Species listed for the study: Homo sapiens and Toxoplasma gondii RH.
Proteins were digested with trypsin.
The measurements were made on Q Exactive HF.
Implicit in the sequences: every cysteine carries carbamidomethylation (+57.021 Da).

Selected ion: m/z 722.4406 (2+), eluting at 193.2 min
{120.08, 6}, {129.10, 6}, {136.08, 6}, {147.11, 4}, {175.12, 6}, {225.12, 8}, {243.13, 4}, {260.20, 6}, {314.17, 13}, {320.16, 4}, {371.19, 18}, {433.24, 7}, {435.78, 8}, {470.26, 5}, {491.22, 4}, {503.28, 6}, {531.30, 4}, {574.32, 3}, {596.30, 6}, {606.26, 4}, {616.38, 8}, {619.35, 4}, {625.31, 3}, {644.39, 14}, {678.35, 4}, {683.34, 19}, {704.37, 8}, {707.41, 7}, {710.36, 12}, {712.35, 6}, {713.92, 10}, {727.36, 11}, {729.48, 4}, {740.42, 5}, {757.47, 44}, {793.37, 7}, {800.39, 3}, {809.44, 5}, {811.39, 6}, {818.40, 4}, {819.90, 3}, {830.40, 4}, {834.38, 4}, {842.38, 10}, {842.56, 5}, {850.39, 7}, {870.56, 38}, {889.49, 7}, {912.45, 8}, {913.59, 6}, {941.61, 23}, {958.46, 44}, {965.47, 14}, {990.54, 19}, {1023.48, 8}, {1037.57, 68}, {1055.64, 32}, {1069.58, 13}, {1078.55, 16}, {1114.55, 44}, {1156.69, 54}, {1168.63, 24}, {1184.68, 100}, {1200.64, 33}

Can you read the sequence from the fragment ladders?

Converting the precursor at m/z 722.4406 (2+) to neutral mass gives 1442.867 Da.

Reading the y ions from the C-terminus, with water plus a proton (19.018) as the start:
y1 147.11: +128.09 = K
y2 260.20: +113.09 = L/I
y4 503.28: +243.08 = possibly D + Q, or E + N (order not shown)
y5 574.32: +71.04 = A
Taking the last y ion from MH+ leaves 869.55 = an unresolved gap

b ladder (N-terminus first), start = proton (1.007):
b? 531.30: +530.29 = an unresolved gap
b? 644.39: +113.09 = L/I
b? 757.47: +113.08 = L/I
b? 870.56: +113.09 = L/I
b? 1055.64: +185.08 = possibly A + N, or G + Q (order not shown)
b? 1184.68: +129.04 = E
Gap from the last b ion to MH+ - H2O: 241.18 = possibly K + L/I (order not shown)

Given the precursor mass, the b ion at 1055.64 and the y ion at 503.28 break bonds that are 114.04 apart: N

Combined: [530.29]LLLANELK. These steps give only the mass of each gap. Each L may be isoleucine.

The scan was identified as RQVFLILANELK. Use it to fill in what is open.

The gap of 530.29 is RQVF, calculated 530.297.
The peptide's calculated mass is 1442.861 Da.

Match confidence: 99%
Ions assigned: immonium F at 120.08, y1-H2O at 129.10, y1 at 147.11, y2 at 260.20, b7^2 at 435.78, y4 at 503.28, b4 at 531.30, y5 at 574.32, b5 at 644.39, precursor-NH3^2 at 713.92, b6 at 757.47, a7 at 842.56, b7 at 870.56, b9 at 1055.64, a10 at 1156.69, b10 at 1184.68